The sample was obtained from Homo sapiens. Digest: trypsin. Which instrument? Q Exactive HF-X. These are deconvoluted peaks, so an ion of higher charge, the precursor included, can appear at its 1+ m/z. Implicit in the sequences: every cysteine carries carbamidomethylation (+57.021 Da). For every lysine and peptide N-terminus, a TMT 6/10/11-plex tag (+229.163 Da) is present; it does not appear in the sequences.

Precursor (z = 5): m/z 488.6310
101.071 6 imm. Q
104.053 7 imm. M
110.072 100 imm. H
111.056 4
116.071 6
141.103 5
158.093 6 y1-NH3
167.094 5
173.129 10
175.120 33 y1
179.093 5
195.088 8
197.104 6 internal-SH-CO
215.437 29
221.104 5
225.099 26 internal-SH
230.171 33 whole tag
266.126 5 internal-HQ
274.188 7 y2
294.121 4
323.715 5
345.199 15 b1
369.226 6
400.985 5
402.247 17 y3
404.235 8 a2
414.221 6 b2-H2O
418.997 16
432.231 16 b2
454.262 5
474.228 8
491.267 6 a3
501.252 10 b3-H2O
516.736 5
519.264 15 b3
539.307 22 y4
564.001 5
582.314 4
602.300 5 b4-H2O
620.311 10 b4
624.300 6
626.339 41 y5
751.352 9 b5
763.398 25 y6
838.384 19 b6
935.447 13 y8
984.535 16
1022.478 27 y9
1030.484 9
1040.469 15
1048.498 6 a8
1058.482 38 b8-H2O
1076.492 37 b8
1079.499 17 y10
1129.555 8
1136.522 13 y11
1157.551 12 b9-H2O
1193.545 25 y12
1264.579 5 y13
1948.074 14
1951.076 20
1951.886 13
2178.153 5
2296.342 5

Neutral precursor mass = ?
2438.119 Da, found by subtracting 1.00728 from the m/z and multiplying the difference by 5.

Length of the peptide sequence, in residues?
22 residues long.

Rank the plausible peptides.
DSSTMSHTVAGGGSGDHSHQVR
P(correct): 0.99

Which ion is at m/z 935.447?
m/z 935.447 = y8; the last 8 residues (GDHSHQVR), charge 1+.